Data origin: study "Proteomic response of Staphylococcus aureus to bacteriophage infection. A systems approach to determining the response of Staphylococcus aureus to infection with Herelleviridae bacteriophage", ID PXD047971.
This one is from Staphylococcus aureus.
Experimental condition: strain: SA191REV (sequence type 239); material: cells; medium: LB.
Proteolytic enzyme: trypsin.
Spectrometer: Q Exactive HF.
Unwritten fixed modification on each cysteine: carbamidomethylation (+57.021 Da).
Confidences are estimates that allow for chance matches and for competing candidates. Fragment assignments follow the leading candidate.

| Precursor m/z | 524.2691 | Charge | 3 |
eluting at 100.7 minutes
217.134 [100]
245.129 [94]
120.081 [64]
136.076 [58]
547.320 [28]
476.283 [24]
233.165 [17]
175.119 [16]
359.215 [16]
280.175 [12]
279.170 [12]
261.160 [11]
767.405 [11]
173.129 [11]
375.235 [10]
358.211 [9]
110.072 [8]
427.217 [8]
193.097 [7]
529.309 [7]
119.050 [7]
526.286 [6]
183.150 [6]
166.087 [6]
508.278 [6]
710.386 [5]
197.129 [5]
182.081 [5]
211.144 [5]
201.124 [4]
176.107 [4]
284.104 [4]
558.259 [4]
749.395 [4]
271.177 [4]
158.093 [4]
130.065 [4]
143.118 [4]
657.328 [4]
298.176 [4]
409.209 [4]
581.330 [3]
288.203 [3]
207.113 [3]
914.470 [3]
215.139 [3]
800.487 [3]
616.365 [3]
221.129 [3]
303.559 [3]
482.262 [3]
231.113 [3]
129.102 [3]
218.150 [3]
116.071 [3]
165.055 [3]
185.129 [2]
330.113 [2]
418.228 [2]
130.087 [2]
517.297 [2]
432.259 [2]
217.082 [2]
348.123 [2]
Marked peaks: Imm-F 120.08, Imm-Y 136.08, y1-NH3 158.09, y1 175.12, b2 197.13, y2-NH3 271.18, y2 288.20, PLS internal 298.18, SEM-H2O internal 330.11, SEM internal 348.12, y3-NH3 358.21, y3 375.24, PLSE internal 427.22, y4 476.28, b5-H2O 508.28, b5 526.29, y5-H2O 529.31, y5 547.32, PLSEM internal 558.26, b6 657.33, y6 710.39, y7-H2O 749.40, y7 767.41, y8 914.47
Candidate sequences:
1. VPLSEMFGYATSLR - 99%
Modifications: none; Calculated mass: 1569.7861 Da; Explained intensity: 43%; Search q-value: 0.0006; Measured neutral mass: 1569.785 Da; Specificity: one end was not made by the enzyme; Order not fixed by the main ion series: V1-P2, L3-E5